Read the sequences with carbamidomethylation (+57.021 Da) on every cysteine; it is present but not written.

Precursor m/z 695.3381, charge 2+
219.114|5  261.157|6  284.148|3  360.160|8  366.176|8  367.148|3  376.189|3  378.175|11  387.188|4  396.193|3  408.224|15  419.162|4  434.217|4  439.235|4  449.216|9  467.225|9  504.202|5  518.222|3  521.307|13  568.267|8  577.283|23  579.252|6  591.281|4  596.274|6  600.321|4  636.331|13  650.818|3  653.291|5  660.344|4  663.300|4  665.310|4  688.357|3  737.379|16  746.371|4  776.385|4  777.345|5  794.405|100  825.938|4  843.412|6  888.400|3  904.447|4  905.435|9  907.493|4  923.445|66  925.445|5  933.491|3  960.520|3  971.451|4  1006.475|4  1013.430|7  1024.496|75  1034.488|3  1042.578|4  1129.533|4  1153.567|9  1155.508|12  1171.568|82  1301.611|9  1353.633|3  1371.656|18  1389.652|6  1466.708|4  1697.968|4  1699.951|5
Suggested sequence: AFFTEGTDLFNK
Conf.: confident
Lower-ranked matches: -
PTMs: none | Monoisotopic mass: 1388.6612 Da | Mass error: +0.3 ppm | Matched intensity: 73% | Organism: Flavobacterium johnsoniae | Residues whose order the peaks leave open: A1-F2, N11-K12
Fragment matches:
y2	261.157
y3	408.224
y4	521.307
y5	636.331
y6	737.379
y7	794.405
y8	923.445
y9	1024.496
y10	1171.568
b2	219.114
b3	366.176
b4	467.225
b5	596.274
b6	653.291
b10	1129.533
y7-H2O	776.385
y8-H2O	905.435
y9-H2O	1006.475
y10-H2O	1153.567
y10-H2O++	577.283
y11-NH3	1301.611
y11-H2O++	650.818
b4-H2O	449.216
a4	439.235
internal DLF	376.189
internal GTDL	387.188
internal FFT	396.193

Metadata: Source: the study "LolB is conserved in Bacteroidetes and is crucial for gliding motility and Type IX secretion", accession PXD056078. Species of origin: Flavobacterium johnsoniae. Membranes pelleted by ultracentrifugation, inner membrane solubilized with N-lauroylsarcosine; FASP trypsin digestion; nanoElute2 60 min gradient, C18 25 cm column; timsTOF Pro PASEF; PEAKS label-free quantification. Proteins were cut into peptides with trypsin. MS used: timsTOF Pro.